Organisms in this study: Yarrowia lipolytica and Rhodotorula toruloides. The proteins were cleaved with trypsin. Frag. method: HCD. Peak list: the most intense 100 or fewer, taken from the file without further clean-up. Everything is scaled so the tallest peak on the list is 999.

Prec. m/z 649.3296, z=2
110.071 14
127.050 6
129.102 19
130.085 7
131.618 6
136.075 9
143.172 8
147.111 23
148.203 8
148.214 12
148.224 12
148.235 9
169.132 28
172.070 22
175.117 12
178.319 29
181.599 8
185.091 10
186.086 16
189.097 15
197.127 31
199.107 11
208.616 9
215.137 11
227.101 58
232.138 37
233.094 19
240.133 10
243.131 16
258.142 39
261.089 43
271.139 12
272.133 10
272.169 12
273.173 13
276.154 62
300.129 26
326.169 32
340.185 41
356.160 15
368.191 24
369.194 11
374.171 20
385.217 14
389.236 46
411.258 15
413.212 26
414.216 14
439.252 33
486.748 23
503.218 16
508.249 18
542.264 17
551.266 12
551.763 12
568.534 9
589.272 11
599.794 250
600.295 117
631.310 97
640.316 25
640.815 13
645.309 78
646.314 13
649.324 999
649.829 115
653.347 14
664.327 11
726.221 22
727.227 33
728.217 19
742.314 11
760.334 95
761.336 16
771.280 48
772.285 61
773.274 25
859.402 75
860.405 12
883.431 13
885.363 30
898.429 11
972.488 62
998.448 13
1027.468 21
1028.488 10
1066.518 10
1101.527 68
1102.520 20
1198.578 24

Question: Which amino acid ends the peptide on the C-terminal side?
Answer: The residue is arginine (R).

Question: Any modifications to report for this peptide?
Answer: No, none to report.

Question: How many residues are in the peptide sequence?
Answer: A total of 11 residues.

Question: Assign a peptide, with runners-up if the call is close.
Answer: VPELVDHFEGR, 0.99

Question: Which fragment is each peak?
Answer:
| m/z | ion |
|---|---|
| 649.324 | precursor++ |
| 599.794 | y10++ |
| 600.295 | y10++ isotope |
| 649.829 | precursor++ isotope |
| 760.334 | y6 |
| 645.309 | y5 |
| 859.402 | y7 |
| 1101.527 | y9 |
| 972.488 | y8 |
| 227.101 | internal PE |
| 340.185 | internal PEL |
| 232.138 | y2 |
| 439.252 | b4 |
| 326.169 | b3 |
| 197.127 | b2 |
| 169.132 | a2 |
| 640.316 | precursor-H2O++ |
| 1198.578 | y10 |
| 486.748 | y8++ |
| 508.249 | y4 |
| 542.264 | y9-H2O++ |
| 243.131 | internal EL |
| 761.336 | y6 isotope |
| 411.258 | a4 |
| 653.347 | b6 |
| 110.071 | immonium H |
| 640.815 | precursor-H2O++ isotope |
| 646.314 | y5 isotope |
| 551.763 | y9++ isotope |
| 860.405 | y7 isotope |
| 551.266 | y9++ |
| 175.117 | y1 |
| 742.314 | y6-H2O |
| 199.107 | internal PE-CO |
| 215.137 | internal EL-CO |
| 1066.518 | b9 |

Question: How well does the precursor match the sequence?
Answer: By calculation the m/z is 649.3304, which means an error of -1.2 ppm.